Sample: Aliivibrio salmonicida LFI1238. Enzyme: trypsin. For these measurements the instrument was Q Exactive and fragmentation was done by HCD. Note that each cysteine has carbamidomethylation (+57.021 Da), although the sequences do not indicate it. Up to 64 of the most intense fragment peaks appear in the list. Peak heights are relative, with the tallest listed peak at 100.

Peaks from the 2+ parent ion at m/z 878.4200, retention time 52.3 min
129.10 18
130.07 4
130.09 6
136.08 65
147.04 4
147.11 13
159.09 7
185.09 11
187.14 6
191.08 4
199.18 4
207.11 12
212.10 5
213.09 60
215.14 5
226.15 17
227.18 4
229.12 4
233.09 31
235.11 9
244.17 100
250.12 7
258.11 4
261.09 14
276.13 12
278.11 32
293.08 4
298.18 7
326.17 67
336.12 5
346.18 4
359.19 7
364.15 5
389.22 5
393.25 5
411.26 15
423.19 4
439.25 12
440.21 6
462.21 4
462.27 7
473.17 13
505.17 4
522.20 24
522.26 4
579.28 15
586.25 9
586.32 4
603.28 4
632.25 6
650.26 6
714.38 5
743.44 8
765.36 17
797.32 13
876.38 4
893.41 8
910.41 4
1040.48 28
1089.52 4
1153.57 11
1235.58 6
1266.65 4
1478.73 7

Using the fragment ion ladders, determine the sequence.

The precursor m/z of 878.4200 at charge 2+ translates to a neutral mass of 1754.825 Da.

y fragments, read from the C-terminus, starting with one water and one proton (19.018):
y1 147.11: +128.09 = K
y2 244.17: +97.06 = P
y3 359.19: +115.02 = D
y4 522.26: +163.07 = Y
y5 579.28: +57.02 = G
y6 765.36: +186.08 = W
y7 893.41: +128.05 = Q
y8 1040.48: +147.07 = F
y9 1153.57: +113.09 = L/I
y10 1266.65: +113.08 = L/I
y12 1478.73: +212.08 = perhaps D + P (order unknown)
Between the last y ion and the whole peptide (MH+): 277.10 = perhaps N + Y (order unknown)

The b ladder begins at 1.007 (a proton) and is read from the N-terminus:
b2 278.11: +277.10 = perhaps N + Y (order unknown)
b(n) 603.28: +325.17 = a gap, not read here

From these steps alone: [gap 277.10][gap 212.08]LLFQWGYDPK. Each L may be isoleucine.

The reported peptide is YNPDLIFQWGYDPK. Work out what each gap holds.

277.10 Da is YN, whose residues add up to 277.106.
212.08 Da is PD, whose residues add up to 212.080.
Total: 1754.830 Da calculated, 1754.825 Da from the precursor.

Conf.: 99%
Peaks accounted for: 129.10: y1-18, 130.09: y1-17, 136.08: immonium Y, 147.11: y1, 159.09: immonium W, 185.09: internal PD-28, 199.18: internal LI-28, 212.10: internal NP, 213.09: internal PD, 226.15: y2-18, 227.18: internal LI, 229.12: internal DL, 244.17: y2, 250.12: a2, 261.09: b2-17, 276.13: internal FQ, 278.11: b2, 326.17: internal PDL, 336.12: internal GYD, 359.19: y3, 389.22: internal IFQ, 439.25: internal PDLI, 440.21: internal NPDL, 462.21: internal FQW, 473.17: b4-17, 522.20: internal WGYD, 522.26: y4, 579.28: y5, 586.25: b5-17, 586.32: internal PDLIF, 603.28: b5, 714.38: internal PDLIFQ, 765.36: y6, 876.38: y7-17, 893.41: y7, 1040.48: y8, 1153.57: y9, 1266.65: y10, 1478.73: y12